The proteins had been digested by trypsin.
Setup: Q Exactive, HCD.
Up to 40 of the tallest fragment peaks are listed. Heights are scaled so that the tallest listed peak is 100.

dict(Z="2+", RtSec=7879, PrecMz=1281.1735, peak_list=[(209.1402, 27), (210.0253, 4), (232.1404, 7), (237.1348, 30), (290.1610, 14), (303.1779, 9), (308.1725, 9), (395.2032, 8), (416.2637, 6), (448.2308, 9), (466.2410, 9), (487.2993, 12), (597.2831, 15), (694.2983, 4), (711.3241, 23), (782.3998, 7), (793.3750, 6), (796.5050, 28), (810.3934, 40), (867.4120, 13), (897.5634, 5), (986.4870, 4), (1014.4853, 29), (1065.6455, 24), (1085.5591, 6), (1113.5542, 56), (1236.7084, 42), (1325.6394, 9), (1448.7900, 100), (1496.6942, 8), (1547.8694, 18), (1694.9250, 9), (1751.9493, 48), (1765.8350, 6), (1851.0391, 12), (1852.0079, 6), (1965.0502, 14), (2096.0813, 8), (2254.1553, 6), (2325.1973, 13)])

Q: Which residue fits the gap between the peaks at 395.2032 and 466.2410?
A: Difference 71.0378, in line with alanine (A) (residue mass 71.0371).

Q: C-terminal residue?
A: The residue is arginine (R).

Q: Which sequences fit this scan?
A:
1) HVASAMNVGFVPDGNPATPLVALAGR (99%)

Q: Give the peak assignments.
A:
209.1402 a2
232.1404 y2
237.1348 b2
290.1610 b3-H2O
303.1779 y3
308.1725 b3
395.2032 b4
416.2637 y4
448.2308 b5-H2O
466.2410 b5
487.2993 y5
597.2831 b6
694.2983 b7-NH3
711.3241 b7
782.3998 a8
793.3750 b8-NH3
796.5050 y8
810.3934 b8
867.4120 b9
986.4870 a10
1014.4853 b10
1065.6455 y11
1085.5591 a11
1113.5542 b11
1236.7084 y13
1325.6394 b13
1448.7900 y15
1496.6942 b15
1547.8694 y16
1694.9250 y17
1751.9493 y18
1765.8350 b18
1965.0502 y20
2096.0813 y21
2254.1553 y23
2325.1973 y24

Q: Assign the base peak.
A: The signal at m/z 1448.7900 is annotated y15: the last 15 residues (PDGNPATPLVALAGR), charge 1+.